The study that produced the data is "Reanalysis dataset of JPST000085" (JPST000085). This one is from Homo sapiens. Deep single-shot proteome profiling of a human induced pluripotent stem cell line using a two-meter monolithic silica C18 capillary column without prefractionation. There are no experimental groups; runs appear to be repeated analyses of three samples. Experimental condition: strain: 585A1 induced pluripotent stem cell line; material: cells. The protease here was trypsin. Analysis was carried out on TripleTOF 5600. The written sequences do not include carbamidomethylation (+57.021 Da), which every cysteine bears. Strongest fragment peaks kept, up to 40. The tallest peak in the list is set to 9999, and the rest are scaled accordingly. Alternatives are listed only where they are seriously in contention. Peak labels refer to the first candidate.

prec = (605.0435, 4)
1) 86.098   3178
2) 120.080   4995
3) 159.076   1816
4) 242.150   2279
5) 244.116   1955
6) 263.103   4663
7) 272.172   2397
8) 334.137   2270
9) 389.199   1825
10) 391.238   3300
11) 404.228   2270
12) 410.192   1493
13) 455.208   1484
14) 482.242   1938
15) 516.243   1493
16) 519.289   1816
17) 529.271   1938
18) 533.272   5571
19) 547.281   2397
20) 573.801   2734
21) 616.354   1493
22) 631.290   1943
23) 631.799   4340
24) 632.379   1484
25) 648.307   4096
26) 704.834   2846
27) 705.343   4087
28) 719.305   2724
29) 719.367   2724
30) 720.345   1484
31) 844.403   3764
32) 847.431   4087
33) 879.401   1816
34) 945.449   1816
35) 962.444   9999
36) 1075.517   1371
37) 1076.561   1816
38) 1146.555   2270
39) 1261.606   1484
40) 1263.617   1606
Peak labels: y3 +TQR = 404.228, y4 +E = 533.272, y5 +D = 648.307, y7 +KA = 847.431, y8 +D = 962.444, y9 +L = 1075.517, y10 +A = 1146.555, y10 2+ = 573.801, y11 +D = 1261.606, y12 2+ +F = 704.834, y15 2+ +SDF = 879.401, b2 +IQ = 242.150, b5 +FGT = 547.281, y4-NH3 = 516.243, b5-H2O = 529.271, b8-H2O = 844.403, a5 = 519.289, internal-GT = 159.076, internal-DF = 263.103, internal-FDA = 334.137, imm L/I = 86.098, imm F = 120.080
Possible sequences: {"IQFGTLSDFFDALDKADETQR": "99%"}
PTMs: none
Formula: C107H161N27O37
Calculated mass: 2416.1547 Da
Precursor error: -4.0 ppm
Explained intensity: 63%
Backbone bonds with an ion: 12 of 20
From protein: Alpha-mannosidase 2 (MAN2A1, Q16706)
Residues: 459-479
Species: Homo sapiens
Measured neutral mass: 2416.145 Da
Stretches of unproven order: I1-Q2, F3-T5, S7-F9, K15-A16, T19-R21